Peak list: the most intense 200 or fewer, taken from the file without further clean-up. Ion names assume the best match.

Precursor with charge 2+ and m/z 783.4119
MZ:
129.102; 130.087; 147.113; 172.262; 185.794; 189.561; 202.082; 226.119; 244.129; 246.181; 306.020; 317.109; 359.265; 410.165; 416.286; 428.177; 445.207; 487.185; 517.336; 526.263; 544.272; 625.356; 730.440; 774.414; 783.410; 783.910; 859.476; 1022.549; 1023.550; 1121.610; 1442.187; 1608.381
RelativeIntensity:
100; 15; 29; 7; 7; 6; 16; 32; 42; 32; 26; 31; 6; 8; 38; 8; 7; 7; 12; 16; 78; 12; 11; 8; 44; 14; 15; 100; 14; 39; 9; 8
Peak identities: 129.10 y1-H2O; 130.09 y1-NH3; 147.11 y1; 202.08 b2; 244.13 int DK; 246.18 y2; 317.11 b3; 359.27 y3; 416.29 y4; 428.18 b4-NH3; 445.21 b4; 517.34 y5; 526.26 b5-H2O; 544.27 b5; 625.36 y11^2; 730.44 y7; 774.41 precursor-H2O^2; 783.41 precursor^2; 783.91 precursor^2 M+1; 859.48 y8; 1022.55 y9; 1023.55 y9 M+1; 1121.61 y10
Assignment: SNDKVYENVTGLVK 0.99
Molecular formula: C68H112N18O24; Mass error: -0.3 ppm; Backbone bonds with an ion: 11 of 13; From protein: Focal adhesion kinase 1 (PTK2, Q05397); Organism: Homo sapiens; Neutral mass: 1564.809 Da

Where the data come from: This one is from Homo sapiens. The study asks whether proteolytic degradation of podocyte cytoskeletal proteins in kidneys donated after brain death relates to post-transplant graft dysfunction. Pooled donor kidney biopsies from suboptimal and good outcome groups were separated by SDS-PAGE, and gel lanes were cut into slices for protein topography and migration analysis (PROTOMAP). Each pool was run in two aliquot lanes. Recorded for this sample: run type: fraction series; material: kidney cortex biopsy, pooled; fraction: gel slice 07. The protease used was trypsin. Data acquired on Q Exactive HF.